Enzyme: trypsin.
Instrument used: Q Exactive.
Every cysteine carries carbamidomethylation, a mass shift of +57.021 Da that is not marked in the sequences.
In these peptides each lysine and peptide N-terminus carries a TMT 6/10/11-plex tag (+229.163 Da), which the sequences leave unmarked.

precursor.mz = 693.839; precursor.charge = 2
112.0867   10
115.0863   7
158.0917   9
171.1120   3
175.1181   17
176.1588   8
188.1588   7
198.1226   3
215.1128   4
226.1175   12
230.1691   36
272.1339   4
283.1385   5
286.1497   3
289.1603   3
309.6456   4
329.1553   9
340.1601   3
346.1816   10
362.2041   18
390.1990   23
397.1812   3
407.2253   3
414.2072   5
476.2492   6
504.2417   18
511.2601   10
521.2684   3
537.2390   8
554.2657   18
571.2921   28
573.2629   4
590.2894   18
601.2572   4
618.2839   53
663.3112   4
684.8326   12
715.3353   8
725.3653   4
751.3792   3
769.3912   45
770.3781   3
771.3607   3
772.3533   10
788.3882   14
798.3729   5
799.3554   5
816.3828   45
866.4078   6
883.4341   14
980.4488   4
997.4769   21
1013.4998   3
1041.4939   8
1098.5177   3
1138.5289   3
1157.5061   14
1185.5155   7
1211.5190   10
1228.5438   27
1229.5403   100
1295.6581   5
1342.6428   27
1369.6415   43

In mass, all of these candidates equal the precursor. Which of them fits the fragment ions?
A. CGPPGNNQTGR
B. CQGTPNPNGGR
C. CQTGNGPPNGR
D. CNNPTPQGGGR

Best fit: D
Series b and y, matched ions: 3 for A, 5 for B, 5 for C and 15 for D.

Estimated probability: 99%
Fragment ions:
* 618.2839 = b(3)
* 769.3912 = y(8)
* 816.3828 = b(5)
* 230.1691 = whole tag
* 571.2921 = y(6)
* 390.1990 = b(1)
* 997.4769 = y(10)
* 554.2657 = y(6)-NH3
* 590.2894 = a(3)
* 504.2417 = b(2)
* 362.2041 = a(1)
* 175.1181 = y(1)
* 883.4341 = y(9)
* 788.3882 = a(5)
* 684.8326 = precursor-H2O++
* 226.1175 = internal PQ
* 346.1816 = y(4)
* 112.0867 = imm. R-NH3
* 158.0917 = y(1)-NH3
* 329.1553 = y(4)-NH3
* 1041.4939 = b(7)
* 715.3353 = b(4)
* 476.2492 = a(2)
* 866.4078 = y(9)-NH3
* 799.3554 = b(5)-NH3
* 798.3729 = b(5)-H2O
* 283.1385 = internal PQG
* 601.2572 = b(3)-NH3
* 215.1128 = y(2)-NH3
* 980.4488 = y(10)-NH3
* 272.1339 = y(3)-NH3
* 340.1601 = internal PQGG
* 751.3792 = y(8)-H2O
* 289.1603 = y(3)
* 198.1226 = internal PQ-CO
* 397.1812 = internal PQGGG
* 286.1497 = y(6)++
* 1013.4998 = a(7)
* 1098.5177 = b(8)